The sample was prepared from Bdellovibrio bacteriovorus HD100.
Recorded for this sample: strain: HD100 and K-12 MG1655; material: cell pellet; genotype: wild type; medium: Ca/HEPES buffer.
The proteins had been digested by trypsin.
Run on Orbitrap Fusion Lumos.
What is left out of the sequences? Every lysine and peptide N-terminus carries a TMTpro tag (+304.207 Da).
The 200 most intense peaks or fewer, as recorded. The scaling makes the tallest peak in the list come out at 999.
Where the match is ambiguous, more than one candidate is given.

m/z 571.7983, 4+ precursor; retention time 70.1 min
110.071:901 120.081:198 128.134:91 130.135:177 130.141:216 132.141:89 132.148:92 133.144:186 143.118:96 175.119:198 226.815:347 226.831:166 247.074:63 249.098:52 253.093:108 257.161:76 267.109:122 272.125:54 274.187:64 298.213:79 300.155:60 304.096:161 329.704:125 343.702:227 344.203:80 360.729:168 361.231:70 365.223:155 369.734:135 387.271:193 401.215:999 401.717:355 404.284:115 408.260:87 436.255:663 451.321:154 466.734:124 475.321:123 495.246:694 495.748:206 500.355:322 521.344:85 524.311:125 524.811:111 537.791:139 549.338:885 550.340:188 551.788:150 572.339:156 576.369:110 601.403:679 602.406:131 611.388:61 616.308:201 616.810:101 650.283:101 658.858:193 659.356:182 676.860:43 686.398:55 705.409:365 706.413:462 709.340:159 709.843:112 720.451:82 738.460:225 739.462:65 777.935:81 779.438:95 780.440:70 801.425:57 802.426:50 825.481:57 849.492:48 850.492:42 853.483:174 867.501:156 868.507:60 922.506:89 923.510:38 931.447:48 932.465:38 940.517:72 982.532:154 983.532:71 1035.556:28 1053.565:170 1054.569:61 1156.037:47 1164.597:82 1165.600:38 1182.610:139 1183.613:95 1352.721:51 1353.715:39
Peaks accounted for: y1 +R 175.119; y2 +V 274.187; y3 +I 387.271; y4 +L 500.355; y5 +T 601.403; y6 +H 738.460; y6++ 369.734; y7 +E 867.501; y8 +D 982.532; y9 +A 1053.565; y10 +E 1182.610; y12 +GI 1352.721; y12++ 676.860; b1 +M 436.255; b2 +L 549.338; b3 +H 686.398; b3++ 343.702; b4 +D 801.425; b4++ 401.215; b5 +M 932.465; b5++ 466.734; b6++ +G 495.246; b7++ +I 551.788; b8++ +E 616.308; b10++ +AD 709.340; y2-NH3 257.161; y6-H2O 720.451; y6-H2O++ 360.729; y7-H2O 849.492; y9-H2O 1035.556; y10-H2O 1164.597; a1 408.260; a2 521.344; DM internal 247.074; EH-H2O internal 249.098; HD internal 253.093; EH internal 267.109; GIE internal 300.155; DMG internal 304.096; H immonium 110.071; reporter 128.134; reporter 130.135; reporter 130.141; reporter 132.141; reporter 132.148; reporter 133.144; b3++ iso1 344.203; y6-H2O++ iso1 361.231; b4++ iso1 401.717; b6++ iso1 495.748; b2 iso1 550.340; y5 iso1 602.406; b8++ iso1 616.810; b10++ iso1 709.843; y6 iso1 739.462; b4 iso1 802.426; y7-H2O iso1 850.492; y7 iso1 868.507; y8 iso1 983.532; y9 iso1 1054.569; y10-H2O iso1 1165.600; y10 iso1 1183.613; y12 iso1 1353.715
Assignment: MLHDMGIEADEHTLIVR
Probability: 0.99
Mods: only the fixed ones
Formula: C92[13C]7H163N25[15N]2O30S2
Calculated mass: 2283.1676 Da
Error: -1.5 ppm
Organism: Bdellovibrio bacteriovorus
Neutral mass: 2283.164 Da
Order taken from the database: none